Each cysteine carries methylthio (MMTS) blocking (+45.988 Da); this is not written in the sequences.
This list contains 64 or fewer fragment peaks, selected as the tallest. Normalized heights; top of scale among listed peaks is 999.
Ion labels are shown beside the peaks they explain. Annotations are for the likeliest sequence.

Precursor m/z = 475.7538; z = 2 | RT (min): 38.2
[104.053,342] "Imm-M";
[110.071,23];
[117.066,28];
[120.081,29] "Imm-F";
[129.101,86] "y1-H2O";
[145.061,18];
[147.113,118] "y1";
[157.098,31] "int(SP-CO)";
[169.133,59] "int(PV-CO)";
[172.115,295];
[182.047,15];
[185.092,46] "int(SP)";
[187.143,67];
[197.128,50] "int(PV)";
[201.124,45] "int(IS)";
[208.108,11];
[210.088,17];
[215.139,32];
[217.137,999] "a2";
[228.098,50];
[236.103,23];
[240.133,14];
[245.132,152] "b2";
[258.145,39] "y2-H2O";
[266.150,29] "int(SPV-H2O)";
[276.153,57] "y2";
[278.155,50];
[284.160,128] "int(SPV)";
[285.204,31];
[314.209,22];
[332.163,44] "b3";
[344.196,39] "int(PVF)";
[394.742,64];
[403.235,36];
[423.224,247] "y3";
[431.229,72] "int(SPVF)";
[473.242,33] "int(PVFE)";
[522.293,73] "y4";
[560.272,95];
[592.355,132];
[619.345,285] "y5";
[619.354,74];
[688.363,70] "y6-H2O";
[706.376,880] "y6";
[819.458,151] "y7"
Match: MISPVFEK (99%)
PTMs: none
Monoisotopic mass: 949.4943 Da
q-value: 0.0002
Protein match: Thioredoxin (TXN, A0AAD8GJV9)
Residues: 45-52
Observed mass: 949.493 Da

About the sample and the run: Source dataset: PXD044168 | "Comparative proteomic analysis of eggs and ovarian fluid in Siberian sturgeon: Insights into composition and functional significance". In terms of species, the sample is from Acipenser baerii. Proteolytic enzyme: trypsin. The measurements were made on Orbitrap Exploris 480.